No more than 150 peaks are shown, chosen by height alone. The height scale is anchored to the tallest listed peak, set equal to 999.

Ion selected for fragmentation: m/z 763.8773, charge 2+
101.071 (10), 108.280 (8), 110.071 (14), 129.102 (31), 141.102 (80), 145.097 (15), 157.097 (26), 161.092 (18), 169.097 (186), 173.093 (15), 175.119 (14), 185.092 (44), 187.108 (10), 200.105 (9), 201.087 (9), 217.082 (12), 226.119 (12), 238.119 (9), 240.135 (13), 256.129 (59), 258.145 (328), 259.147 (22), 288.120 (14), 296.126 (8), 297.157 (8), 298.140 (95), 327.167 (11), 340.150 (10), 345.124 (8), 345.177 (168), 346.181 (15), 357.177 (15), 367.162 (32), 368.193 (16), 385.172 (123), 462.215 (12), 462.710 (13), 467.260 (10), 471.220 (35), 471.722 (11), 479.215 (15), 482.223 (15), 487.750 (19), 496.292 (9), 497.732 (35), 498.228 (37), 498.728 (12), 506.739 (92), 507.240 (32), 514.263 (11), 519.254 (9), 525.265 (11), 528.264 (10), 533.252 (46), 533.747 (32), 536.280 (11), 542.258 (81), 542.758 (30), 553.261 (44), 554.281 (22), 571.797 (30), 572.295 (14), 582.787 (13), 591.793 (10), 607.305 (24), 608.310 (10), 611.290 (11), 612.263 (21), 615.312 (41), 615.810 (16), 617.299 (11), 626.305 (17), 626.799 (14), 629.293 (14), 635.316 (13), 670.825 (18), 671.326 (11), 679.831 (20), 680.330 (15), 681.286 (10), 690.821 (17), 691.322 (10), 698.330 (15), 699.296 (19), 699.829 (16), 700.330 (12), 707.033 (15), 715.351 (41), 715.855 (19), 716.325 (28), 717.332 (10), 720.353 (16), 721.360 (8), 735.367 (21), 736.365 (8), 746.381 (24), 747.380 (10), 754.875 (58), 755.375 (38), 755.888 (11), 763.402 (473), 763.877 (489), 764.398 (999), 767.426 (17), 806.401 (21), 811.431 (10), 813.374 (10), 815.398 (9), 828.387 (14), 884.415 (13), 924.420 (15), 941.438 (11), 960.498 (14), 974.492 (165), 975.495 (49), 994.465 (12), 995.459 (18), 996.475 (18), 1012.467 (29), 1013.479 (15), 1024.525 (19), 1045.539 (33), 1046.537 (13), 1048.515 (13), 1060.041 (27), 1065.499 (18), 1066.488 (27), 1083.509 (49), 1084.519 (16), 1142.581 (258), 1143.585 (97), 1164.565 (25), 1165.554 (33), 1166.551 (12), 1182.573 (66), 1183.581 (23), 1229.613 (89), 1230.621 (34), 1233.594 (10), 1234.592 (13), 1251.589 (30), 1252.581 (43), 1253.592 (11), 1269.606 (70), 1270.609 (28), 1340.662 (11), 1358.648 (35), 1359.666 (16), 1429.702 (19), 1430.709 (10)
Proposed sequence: QADKADSPQAAVSPAA
ID confidence: 99%
Elemental formula: C63H103N19O25
Monoisotopic mass: 1525.7372 Da
Bond coverage: 11 of 15
Observed mass: 1525.740 Da
Peptide ends: one end was not made by the enzyme
Residues the ladder does not order: Q1-A2, D3-A5
Fragment matches: [(161.09, "y2"), (258.15, "y3"), (345.18, "y4"), (811.43, "y9"), (200.11, "b2"), (514.26, "b5"), (629.29, "b6"), (716.33, "b7"), (813.37, "b8"), (941.44, "b9"), (471.22, "b9++"), (1012.47, "b10"), (506.74, "b10++"), (1083.51, "b11"), (542.26, "b11++"), (1182.57, "b12"), (591.79, "b12++"), (1269.61, "b13"), (240.14, "y3-H2O"), (327.17, "y4-H2O"), (996.48, "y11-NH3"), (612.26, "b6-NH3"), (699.30, "b7-NH3"), (462.22, "b9-H2O++"), (462.71, "b9-NH3++"), (994.47, "b10-H2O"), (497.73, "b10-H2O++"), (498.23, "b10-NH3++"), (1065.50, "b11-H2O"), (1066.49, "b11-NH3"), (533.25, "b11-H2O++"), (533.75, "b11-NH3++"), (1164.57, "b12-H2O"), (1165.55, "b12-NH3"), (582.79, "b12-H2O++"), (1251.59, "b13-H2O"), (1252.58, "b13-NH3"), (626.31, "b13-H2O++"), (101.07, "a1"), (754.88, "prec-H2O++"), (763.88, "prec++"), (141.10, "int(PA-CO)"), (157.10, "int(SP-CO)"), (169.10, "int(PA)"), (185.09, "int(SP)"), (187.11, "int(VS)"), (226.12, "int(PQ)"), (238.12, "int(SPA-H2O)"), (256.13, "int(SPA)"), (297.16, "int(PQA)"), (368.19, "int(PQAA)"), (467.26, "int(PQAAV)"), (259.15, "y3 13C"), (346.18, "y4 13C"), (471.72, "b9++ 13C"), (498.73, "b10-NH3++ 13C"), (507.24, "b10++ 13C"), (542.76, "b11++ 13C"), (717.33, "b7 13C"), (755.38, "prec-H2O++ 13C"), (1013.48, "b10 13C"), (1084.52, "b11 13C"), (1166.55, "b12-NH3 13C"), (1183.58, "b12 13C"), (1253.59, "b13-NH3 13C"), (1270.61, "b13 13C")]

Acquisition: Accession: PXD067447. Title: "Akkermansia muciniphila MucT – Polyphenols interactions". Sample from Akkermansia muciniphila ATCC BAA-835. Recorded for this sample: strain: MucT (ATCC BAA-835); material: cells; medium: basal medium; treatment: vehicle control; time: 21 h. Digest: trypsin. Data were collected with HCD fragmentation on Orbitrap Exploris 480.